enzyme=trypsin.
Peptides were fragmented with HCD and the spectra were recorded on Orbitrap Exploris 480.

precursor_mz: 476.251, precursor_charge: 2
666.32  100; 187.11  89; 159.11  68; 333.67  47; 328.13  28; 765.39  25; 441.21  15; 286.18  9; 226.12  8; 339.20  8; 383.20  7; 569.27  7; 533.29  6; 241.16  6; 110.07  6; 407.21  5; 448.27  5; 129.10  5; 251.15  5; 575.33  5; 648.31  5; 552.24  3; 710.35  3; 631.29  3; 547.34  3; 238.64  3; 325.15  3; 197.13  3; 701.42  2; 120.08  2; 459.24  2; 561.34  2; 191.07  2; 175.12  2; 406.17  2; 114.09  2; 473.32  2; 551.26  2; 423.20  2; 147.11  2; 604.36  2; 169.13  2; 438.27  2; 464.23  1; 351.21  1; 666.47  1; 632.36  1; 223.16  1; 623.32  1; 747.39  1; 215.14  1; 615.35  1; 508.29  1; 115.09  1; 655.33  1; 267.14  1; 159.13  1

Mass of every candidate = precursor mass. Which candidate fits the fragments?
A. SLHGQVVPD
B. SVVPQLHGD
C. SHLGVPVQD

(B)

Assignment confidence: 99%
Marked peaks:
y2 191.07
y3 328.13
y4 441.21
y5 569.27
y6 666.32
y6^2+ 333.67
y7 765.39
y7^2+ 383.20
b2 187.11
b3 286.18
y4-H2O 423.20
y5-H2O 551.26
y5-NH3 552.24
y6-H2O 648.31
y6-NH3^2+ 325.15
y7-H2O 747.39
a2 159.11
internal-VP-CO 169.13
internal-VP 197.13
internal-LH-CO 223.16
internal-PQ 226.12
internal-LH 251.15
internal-PQL 339.20
internal-VPQL 438.27
internal-PQLHG 533.29
immonium H 110.07